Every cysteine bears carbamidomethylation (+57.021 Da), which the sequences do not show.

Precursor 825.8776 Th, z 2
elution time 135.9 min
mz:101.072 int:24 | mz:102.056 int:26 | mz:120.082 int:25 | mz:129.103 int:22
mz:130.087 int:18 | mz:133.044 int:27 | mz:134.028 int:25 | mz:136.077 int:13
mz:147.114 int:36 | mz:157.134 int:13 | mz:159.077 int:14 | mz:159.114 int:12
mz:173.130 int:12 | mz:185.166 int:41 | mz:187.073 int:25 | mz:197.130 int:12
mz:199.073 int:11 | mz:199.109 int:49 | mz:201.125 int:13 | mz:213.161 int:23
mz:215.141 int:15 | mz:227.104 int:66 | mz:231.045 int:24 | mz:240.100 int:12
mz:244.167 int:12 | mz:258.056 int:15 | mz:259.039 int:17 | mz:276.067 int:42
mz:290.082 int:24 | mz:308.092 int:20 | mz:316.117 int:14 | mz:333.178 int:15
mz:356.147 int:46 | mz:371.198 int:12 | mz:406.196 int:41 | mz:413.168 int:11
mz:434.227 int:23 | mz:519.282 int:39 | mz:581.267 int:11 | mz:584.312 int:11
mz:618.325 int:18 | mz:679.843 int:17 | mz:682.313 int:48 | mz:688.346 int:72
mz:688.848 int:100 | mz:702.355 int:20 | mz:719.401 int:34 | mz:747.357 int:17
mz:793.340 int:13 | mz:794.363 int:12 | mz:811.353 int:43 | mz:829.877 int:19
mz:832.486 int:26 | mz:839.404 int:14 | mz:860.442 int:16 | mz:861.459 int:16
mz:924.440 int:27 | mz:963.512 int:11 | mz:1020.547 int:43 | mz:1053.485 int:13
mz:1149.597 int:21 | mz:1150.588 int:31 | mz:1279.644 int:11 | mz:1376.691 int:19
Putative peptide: CN[Deamidated]PEEGMITVLGSDK
Est. probability: 99%
Calculated monoisotopic mass: 1649.7277 Da
Precursor error: +7.9 ppm
Share of listed intensity explained: 41%
Measured neutral mass: 1649.741 Da
Assigned peaks: 147.114 is y1 | 406.196 is y4 | 519.282 is y5 | 719.401 is y7 | 832.486 is y8 | 1020.547 is y10 | 1149.597 is y11 | 688.346 is y13++ | 276.067 is b2 | 129.103 is y1-H2O | 130.087 is y1-NH3 | 258.056 is b2-H2O | 259.039 is b2-NH3 | 133.044 is a1 | 316.117 is EEG internal | 356.147 is PEE internal | 413.168 is PEEG internal | 102.056 is E immonium | 688.848 is y13++ 13C

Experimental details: The sample was obtained from Homo sapiens. Sample details: method: Q Exactive, LC-MS/MS. Proteolytic enzyme: trypsin. Fragmentation used: HCD.